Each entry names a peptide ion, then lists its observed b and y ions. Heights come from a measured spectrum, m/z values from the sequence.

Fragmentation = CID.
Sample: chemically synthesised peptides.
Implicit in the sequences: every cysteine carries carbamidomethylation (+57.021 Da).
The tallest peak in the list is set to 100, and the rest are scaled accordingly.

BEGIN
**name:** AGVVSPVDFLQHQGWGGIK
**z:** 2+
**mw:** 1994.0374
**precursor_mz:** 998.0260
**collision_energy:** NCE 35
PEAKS
317.218, 2 <y3> / 327.203, 1 <b4> /
374.240, 9 <y4> / 414.235, 5 <b5> /
511.287, 4 <b6> / 560.319, 6 <y5> /
610.356, 5 <b7> / 617.341, 22 <y6> /
635.838, 5 <y11++> / 693.352, 8 <y12++> /
718.370, 2 <b14++> / 725.383, 11 <b8> /
742.886, 2 <y13++> / 745.399, 17 <y7> /
791.412, 100 <y14++> / 811.410, 3 <b15++> /
834.928, 94 <y15++> / 839.920, 3 <b16++> /
868.431, 8 <b17++> / 872.451, 6 <b9> /
882.458, 45 <y8> / 884.462, 42 <y16++> /
924.973, 10 <b18++> / 933.997, 17 <y17++> /
962.507, 6 <y18++> / 985.535, 5 <b10> /
1010.517, 14 <y9> / 1113.594, 7 <b11> /
1123.601, 21 <y10> / 1250.653, 18 <b12> /
1270.669, 45 <y11> / 1378.711, 18 <b13> /
1385.696, 26 <y12> / 1435.733, 10 <b14> /
1484.765, 5 <y13> / 1581.817, 43 <y14> /
1621.812, 9 <b15> / 1668.849, 23 <y15> /
1678.834, 4 <b16> / 1767.918, 2 <y16> /
1848.939, 1 <b18>
END

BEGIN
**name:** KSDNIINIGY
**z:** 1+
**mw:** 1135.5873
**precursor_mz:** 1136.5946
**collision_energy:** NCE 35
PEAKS
445.204, 1 <b4> / 558.288, 12 <b5> /
671.372, 70 <b6> / 785.415, 22 <b7> /
806.441, 3 <y7> / 898.499, 100 <b8> /
921.468, 3 <y8> / 955.521, 24 <b9>
END

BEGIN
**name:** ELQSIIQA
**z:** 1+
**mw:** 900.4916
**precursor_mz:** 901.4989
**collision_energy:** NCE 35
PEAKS
331.198, 2 <y3> / 371.193, 4 <b3> /
458.225, 5 <b4> / 531.314, 6 <y5> /
571.309, 66 <b5> / 659.372, 9 <y6> /
684.393, 100 <b6> / 772.456, 2 <y7> /
812.451, 64 <b7>
END

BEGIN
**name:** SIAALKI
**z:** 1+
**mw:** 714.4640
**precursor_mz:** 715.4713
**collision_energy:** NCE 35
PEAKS
260.197, 44 <y2> / 272.160, 41 <b3> /
343.198, 100 <b4> / 373.281, 29 <y3> /
444.318, 21 <y4> / 456.282, 100 <b5> /
515.355, 37 <y5> / 584.377, 92 <b6> /
628.439, 1 <y6>
END

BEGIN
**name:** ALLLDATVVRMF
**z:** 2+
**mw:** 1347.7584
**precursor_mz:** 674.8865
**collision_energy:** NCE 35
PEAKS
297.127, 36 <y2> / 298.213, 12 <b3> /
411.297, 14 <b4> / 412.228, 3 <y7++> /
453.228, 55 <y3> / 526.324, 100 <b5> /
552.296, 72 <y4> / 582.826, 10 <y10++> /
592.347, 28 <b11++> / 597.361, 24 <b6> /
639.368, 20 <y11++> / 651.365, 32 <y5> /
698.408, 8 <b7> / 752.412, 16 <y6> /
797.477, 26 <b8> / 823.449, 9 <y7> /
896.545, 37 <b9> / 938.476, 17 <y8> /
1051.560, 9 <y9> / 1052.646, 84 <b10> /
1164.645, 4 <y10> / 1183.687, 15 <b11>
END

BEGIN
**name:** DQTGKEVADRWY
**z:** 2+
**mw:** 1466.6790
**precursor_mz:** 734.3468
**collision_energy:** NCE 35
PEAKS
244.093, 14 <b2> / 345.140, 12 <b3> /
368.160, 8 <y2> / 402.162, 3 <b4> /
524.262, 82 <y3> / 530.257, 6 <b5> /
533.769, 14 <y8++> / 550.770, 24 <b10++> /
562.280, 15 <y9++> / 612.804, 62 <y10++> /
639.289, 32 <y4> / 643.810, 42 <b11++> /
659.299, 47 <b6> / 676.833, 100 <y11++> /
710.326, 68 <y5> / 758.368, 17 <b7> /
809.394, 61 <y6> / 829.405, 9 <b8> /
938.437, 77 <y7> / 944.432, 35 <b9> /
1066.532, 15 <y8> / 1100.533, 11 <b10> /
1123.553, 27 <y9> / 1224.601, 21 <y10>
END

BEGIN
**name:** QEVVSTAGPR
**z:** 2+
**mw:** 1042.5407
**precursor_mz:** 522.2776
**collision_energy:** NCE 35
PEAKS
258.108, 10 <b2> / 272.172, 5 <y2> /
329.193, 30 <y3> / 357.177, 10 <b3> /
400.230, 15 <y4> / 456.245, 5 <b4> /
501.278, 25 <y5> / 588.310, 100 <y6> /
687.378, 35 <y7> / 786.447, 20 <y8>
END